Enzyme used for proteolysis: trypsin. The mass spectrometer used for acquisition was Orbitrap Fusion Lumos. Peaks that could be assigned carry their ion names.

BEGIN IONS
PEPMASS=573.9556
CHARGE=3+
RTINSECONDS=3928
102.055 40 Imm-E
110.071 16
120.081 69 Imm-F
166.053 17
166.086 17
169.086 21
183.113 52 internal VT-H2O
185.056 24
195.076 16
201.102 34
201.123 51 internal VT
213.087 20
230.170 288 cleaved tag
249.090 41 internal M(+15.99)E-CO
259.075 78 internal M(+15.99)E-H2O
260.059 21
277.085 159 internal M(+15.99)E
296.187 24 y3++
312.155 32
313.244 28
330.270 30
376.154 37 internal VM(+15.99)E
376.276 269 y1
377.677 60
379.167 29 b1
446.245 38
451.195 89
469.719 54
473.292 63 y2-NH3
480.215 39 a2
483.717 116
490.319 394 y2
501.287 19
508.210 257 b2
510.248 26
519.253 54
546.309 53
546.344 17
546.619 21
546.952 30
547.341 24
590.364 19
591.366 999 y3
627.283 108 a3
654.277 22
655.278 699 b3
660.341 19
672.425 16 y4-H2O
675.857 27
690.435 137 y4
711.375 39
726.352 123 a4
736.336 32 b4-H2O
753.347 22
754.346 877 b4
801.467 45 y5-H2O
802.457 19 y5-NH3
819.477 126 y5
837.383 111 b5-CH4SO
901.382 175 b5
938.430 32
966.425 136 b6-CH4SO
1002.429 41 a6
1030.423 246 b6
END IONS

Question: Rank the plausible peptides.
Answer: {"(+229.16)-C(+45.99)EFVM(+15.99)EVTNK(+229.16)": "very strong"}

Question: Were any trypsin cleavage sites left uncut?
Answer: It has none.

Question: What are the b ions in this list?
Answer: b1, b2, b3, b4, b5 and b6.